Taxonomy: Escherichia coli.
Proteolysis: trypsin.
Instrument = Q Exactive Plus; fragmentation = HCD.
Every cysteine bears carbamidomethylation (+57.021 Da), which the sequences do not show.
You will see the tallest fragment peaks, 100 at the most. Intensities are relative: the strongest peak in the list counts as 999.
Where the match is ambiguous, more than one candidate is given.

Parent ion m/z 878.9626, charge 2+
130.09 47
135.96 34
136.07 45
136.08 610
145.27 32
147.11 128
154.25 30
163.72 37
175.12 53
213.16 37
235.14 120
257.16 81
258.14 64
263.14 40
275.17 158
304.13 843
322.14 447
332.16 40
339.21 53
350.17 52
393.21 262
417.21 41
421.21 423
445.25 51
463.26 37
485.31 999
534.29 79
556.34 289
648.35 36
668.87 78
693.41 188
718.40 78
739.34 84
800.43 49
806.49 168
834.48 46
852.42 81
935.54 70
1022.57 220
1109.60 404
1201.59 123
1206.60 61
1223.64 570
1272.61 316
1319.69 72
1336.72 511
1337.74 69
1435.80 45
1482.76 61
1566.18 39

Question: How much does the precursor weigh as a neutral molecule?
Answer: 1755.911 Da, found by subtracting 1.00728 from the m/z and multiplying the difference by 2.

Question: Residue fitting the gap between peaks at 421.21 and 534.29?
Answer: The residue matching the gap of 113.08 is leucine or isoleucine (L/I), residue mass 113.08.

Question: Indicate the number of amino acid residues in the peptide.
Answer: 16 residues in total.

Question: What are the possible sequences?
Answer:
1. ASYVLNSSELHAPLQK (0.99)

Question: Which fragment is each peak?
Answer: 147.11 -> y1 | 275.17 -> y2 | 485.31 -> y4 | 556.34 -> y5 | 693.41 -> y6 | 806.49 -> y7 | 935.54 -> y8 | 1022.57 -> y9 | 1109.60 -> y10 | 1223.64 -> y11 | 1336.72 -> y12 | 668.87 -> y12^2+ | 1435.80 -> y13 | 718.40 -> y13^2+ | 322.14 -> b3 | 421.21 -> b4 | 534.29 -> b5 | 648.35 -> b6 | 1201.59 -> b11 | 1272.61 -> b12 | 1482.76 -> b14 | 130.09 -> y1-NH3 | 257.16 -> y2-H2O | 258.14 -> y2-NH3 | 1206.60 -> y11-NH3 | 1319.69 -> y12-NH3 | 304.13 -> b3-H2O | 393.21 -> a4 | 213.16 -> internal VL | 235.14 -> internal YV-CO | 263.14 -> internal YV | 332.16 -> internal SYV-H2O | 350.17 -> internal SYV | 463.26 -> internal SYVL | 136.08 -> imm Y

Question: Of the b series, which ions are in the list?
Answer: b3, b4, b5, b6, b11, b12 and b14.

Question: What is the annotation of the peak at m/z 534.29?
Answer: It is b5 at m/z 534.29: the first 5 residues (ASYVL), charge 1+.

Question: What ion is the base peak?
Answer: The peak at m/z 485.31 comes from y4, that is, the last 4 residues (PLQK), charge 1+.

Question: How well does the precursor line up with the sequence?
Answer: That is an error of -2.8 ppm, since the calculated m/z is 878.9651.